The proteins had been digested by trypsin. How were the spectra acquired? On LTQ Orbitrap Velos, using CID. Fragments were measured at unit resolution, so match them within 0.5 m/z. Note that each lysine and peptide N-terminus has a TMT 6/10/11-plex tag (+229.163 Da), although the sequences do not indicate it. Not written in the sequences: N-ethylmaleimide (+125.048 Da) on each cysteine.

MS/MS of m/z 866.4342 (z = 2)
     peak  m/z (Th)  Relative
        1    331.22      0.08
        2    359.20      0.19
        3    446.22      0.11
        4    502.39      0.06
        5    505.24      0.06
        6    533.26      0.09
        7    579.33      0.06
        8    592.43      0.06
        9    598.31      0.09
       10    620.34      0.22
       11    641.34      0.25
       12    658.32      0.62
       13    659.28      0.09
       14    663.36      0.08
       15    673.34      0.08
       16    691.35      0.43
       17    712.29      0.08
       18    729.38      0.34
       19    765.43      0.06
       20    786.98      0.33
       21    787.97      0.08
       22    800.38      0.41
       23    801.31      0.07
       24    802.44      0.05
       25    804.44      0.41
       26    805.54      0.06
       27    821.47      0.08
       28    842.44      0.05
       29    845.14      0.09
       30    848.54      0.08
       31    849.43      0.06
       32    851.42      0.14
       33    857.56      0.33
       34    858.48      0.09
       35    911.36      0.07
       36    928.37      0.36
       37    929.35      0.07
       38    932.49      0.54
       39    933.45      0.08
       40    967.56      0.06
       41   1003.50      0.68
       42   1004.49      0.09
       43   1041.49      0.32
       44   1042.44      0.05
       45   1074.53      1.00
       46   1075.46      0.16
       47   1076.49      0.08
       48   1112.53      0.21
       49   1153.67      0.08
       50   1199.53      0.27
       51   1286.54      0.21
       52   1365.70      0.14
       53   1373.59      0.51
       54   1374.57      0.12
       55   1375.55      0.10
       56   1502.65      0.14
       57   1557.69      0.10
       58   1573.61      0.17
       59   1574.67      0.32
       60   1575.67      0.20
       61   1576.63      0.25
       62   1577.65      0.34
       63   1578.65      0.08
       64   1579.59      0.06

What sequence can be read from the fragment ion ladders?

Charge 2+ and m/z 866.4342 put the neutral mass of the precursor at 1730.854 Da.

y series (read from the C-terminus; start 19.018, water plus a proton):
y ion 658.32: +639.30 = an unread stretch
y ion 729.38: +71.06 = A
y ion 800.38: +71.00 = A
y ion 928.37: +127.99 = Q
y ion 1041.49: +113.12 = L/I
y ion 1112.53: +71.04 = A
y ion 1199.53: +87.00 = S
y ion 1286.54: +87.01 = S
y ion 1373.59: +87.05 = S
Delta (MH+ - last y): 358.27 = E with the terminal +229.16

b series, N-terminal end first, starting from the mass of a proton (1.007):
b1 359.20: +358.19 = E with the terminal +229.16
b2 446.22: +87.02 = S
b3 533.26: +87.04 = S
b4 620.34: +87.08 = S
b5 691.35: +71.01 = A
b6 804.44: +113.09 = L/I
b7 932.49: +128.05 = Q
b8 1003.50: +71.01 = A
b9 1074.53: +71.03 = A
b ion 1557.69: +483.16 = an unread stretch
End of the b ladder to MH+ - H2O: 156.16 = R

The steps fix ESSSALQAA[483.16]R, where a mass stands for residues that they leave open. Read L as L or I.

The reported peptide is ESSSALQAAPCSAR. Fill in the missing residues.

483.16: PC[Nethylmaleimide]SA, 483.179 by calculation
Whole peptide: calculated 1730.846 Da, measured 1730.854.

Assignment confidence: almost certain
Explained peaks: a1 at 331.22, b1 at 359.20, b2 at 446.22, a3 at 505.24, b3 at 533.26, a4 at 592.43, b4 at 620.34, y5-NH3 at 641.34, y5 at 658.32, y5 isotope at 659.28, a5 at 663.36, b5-H2O at 673.34, b5 at 691.35, y6-NH3 at 712.29, y6 at 729.38, y7 at 800.38, y7 isotope at 801.31, b6 at 804.44, b6 isotope at 805.54, parent-H2O^2+ at 857.56, y8-NH3 at 911.36, y8 at 928.37, y8 isotope at 929.35, b7 at 932.49, b7 isotope at 933.45, b8 at 1003.50, b8 isotope at 1004.49, y9 at 1041.49, y9 isotope at 1042.44, b9 at 1074.53, b9 isotope at 1075.46, y10 at 1112.53, b10-H2O at 1153.67, y11 at 1199.53, y12 at 1286.54, y13 at 1373.59, y13 isotope at 1374.57, b13 at 1557.69